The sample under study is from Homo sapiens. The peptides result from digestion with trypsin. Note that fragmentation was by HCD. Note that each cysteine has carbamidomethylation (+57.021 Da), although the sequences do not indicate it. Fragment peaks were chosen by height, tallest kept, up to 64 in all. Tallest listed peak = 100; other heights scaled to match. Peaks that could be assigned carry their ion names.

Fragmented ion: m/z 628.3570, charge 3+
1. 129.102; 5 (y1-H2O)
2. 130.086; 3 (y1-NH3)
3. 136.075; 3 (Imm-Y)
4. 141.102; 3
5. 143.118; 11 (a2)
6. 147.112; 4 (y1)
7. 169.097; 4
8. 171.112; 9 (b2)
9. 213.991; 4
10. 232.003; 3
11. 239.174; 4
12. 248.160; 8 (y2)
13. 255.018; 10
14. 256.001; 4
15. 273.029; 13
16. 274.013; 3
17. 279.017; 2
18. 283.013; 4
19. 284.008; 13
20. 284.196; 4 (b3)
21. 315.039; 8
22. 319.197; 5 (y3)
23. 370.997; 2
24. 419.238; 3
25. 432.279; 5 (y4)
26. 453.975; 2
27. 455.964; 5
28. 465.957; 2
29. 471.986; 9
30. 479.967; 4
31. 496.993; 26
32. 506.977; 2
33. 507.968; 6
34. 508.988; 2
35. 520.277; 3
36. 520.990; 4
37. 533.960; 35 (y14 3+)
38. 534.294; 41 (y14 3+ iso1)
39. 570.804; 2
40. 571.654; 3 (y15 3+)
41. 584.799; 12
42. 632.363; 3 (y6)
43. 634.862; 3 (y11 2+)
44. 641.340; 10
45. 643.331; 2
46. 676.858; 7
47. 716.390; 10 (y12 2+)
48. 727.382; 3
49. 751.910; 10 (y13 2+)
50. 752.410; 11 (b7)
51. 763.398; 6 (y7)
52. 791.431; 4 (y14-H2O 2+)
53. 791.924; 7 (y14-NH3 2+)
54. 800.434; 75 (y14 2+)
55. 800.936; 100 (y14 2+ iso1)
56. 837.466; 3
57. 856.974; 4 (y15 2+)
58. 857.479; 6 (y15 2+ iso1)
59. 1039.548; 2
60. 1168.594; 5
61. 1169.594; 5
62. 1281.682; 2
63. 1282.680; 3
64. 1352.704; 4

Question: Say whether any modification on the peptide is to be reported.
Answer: Nope.

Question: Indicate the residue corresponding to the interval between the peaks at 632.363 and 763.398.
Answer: The gap equals 131.035 and corresponds to methionine (M), which has a residue mass of 131.040.

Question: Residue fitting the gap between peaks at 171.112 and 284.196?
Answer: Observed 113.084, residue mass 113.084, matched to leucine or isoleucine (L/I).

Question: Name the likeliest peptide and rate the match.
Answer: GLIPAYHRVIMAELATK
Certainty: very high